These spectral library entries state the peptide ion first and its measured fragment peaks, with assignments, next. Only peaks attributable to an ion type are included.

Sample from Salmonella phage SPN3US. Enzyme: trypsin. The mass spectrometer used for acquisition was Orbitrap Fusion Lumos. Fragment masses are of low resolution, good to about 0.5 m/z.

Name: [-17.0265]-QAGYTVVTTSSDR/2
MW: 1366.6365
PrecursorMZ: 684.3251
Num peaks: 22
136.1 55 imm. Y
175.2 26 y1
183.2 7 b2
212.1 7 a3
359.1 7 y3-H2O
375.2 32 a4
403.3 19 b4
464.2 12 y4
486.2 85 b5-H2O
504.3 38 b5
565.3 20 y5
585.3 30 b6-H2O
603.3 8 b6
648.3 7 y6-H2O
666.4 86 y6
667.3 15 y6 M+1
675.6 14 parent-H2O^2
747.4 7 y7-H2O
765.4 100 y7
766.4 9 y7 M+1
864.4 35 y8
965.5 32 y9
Assignment confidence: 0.99

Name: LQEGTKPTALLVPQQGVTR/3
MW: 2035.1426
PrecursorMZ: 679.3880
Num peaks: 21
175.2 6 y1
242.2 12 b2
354.2 3 b3-NH3
371.2 3 b3
393.4 41 y7^2
432.3 8 y4
464.0 3 b9^2
511.4 9 b10-H2O^2 or b5-H2O
520.5 4 b10^2
529.3 4 b5
560.3 12 y5
561.4 3 y5 M+1
688.3 10 y6
785.5 100 y7
786.4 41 y7 M+1
884.5 8 y8
885.5 3 y8 M+1
926.6 6 b9
927.6 4 b9 M+1
1039.6 17 b10
1040.6 8 b10 M+1
Assignment confidence: 0.99

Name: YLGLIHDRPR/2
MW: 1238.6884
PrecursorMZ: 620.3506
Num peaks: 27
110.2 14 imm. H
157.2 15 y1-H2O
175.2 31 y1
249.3 62 a2
272.3 48 y2
277.3 33 b2
334.3 56 b3
340.9 21 y5^2
397.3 16 y6^2
411.4 17 y3-NH3
419.4 27 a4
428.4 100 y3
447.4 28 b4
454.1 14 y7^2
482.4 49 y8^2
538.9 26 y9^2
542.5 14 b5-H2O
543.4 15 y4
611.4 19 parent-H2O^2
680.4 25 y5
697.6 19 b6
776.5 19 y6-NH3
793.5 14 y6
812.5 54 b7
946.6 26 y8-NH3
963.6 20 y8
968.6 13 b8
Assignment confidence: 0.99

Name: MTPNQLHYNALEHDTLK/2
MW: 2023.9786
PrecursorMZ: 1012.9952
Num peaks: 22
110.1 15 imm. H
129.1 9 y1-H2O
147.1 12 y1
205.2 14 a2
233.2 12 b2
260.3 11 y2
361.2 28 y3
476.3 22 y4
613.3 30 y5
667.4 10 b6-H2O
742.3 14 y6
794.5 11 a7
855.5 13 y7
883.5 10 b15^2
887.9 12 y15-H2O^2
897.0 100 y15^2
926.6 16 y8
938.6 9 y16-H2O^2
1004.3 37 parent-H2O^2
1040.6 27 y9
1203.6 19 y10
1340.6 18 y11
Assignment confidence: 0.99